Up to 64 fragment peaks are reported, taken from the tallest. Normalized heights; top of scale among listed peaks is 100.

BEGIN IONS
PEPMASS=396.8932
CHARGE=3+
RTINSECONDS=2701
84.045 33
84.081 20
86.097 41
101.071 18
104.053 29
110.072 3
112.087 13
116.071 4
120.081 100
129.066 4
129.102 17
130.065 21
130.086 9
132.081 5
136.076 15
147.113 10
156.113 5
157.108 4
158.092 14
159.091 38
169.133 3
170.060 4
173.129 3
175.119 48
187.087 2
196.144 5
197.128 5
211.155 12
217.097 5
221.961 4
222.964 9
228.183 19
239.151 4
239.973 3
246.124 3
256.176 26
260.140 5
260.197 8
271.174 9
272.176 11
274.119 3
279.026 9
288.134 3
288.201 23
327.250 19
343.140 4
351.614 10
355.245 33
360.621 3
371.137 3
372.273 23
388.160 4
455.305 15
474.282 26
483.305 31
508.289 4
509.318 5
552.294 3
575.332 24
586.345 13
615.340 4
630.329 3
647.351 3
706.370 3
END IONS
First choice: RVVQMTWLR
Estimated confidence: 0.99
Modifications: none
Theoretical neutral mass: 1187.6597 Da
Precursor mass error: -1.6 ppm
Share of listed intensity explained: 67%
Bonds covered: 7 of 8
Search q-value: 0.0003
Observed mass: 1187.658 Da
Ion assignments: 84.045 imm(Q-NH3) | 86.097 imm(L/I) | 101.071 imm(Q) | 104.053 imm(M) | 112.087 imm(R-NH3) | 120.081 b2-NH3++ | 157.108 y1-H2O+ | 158.092 y1-NH3+ | 159.091 imm(W) | 175.119 y1+ | 228.183 a2+ | 239.151 b2-NH3+ | 256.176 b2+ | 260.140 internal TW-CO | 271.174 y2-NH3+ | 288.134 internal TW | 288.201 y2+ | 327.250 a3+ | 355.245 b3+ | 455.305 a4+ | 474.282 y3+ | 483.305 b4+ | 575.332 y4+ | 706.370 y5+

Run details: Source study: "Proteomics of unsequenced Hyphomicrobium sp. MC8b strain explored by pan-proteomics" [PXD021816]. The sample was taken from Hyphomicrobium sp. MC8b. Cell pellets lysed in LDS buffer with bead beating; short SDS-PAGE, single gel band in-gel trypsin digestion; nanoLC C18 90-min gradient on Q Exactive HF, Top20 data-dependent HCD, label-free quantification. The digestion used trypsin. Instrument for these spectra: Q Exactive HF.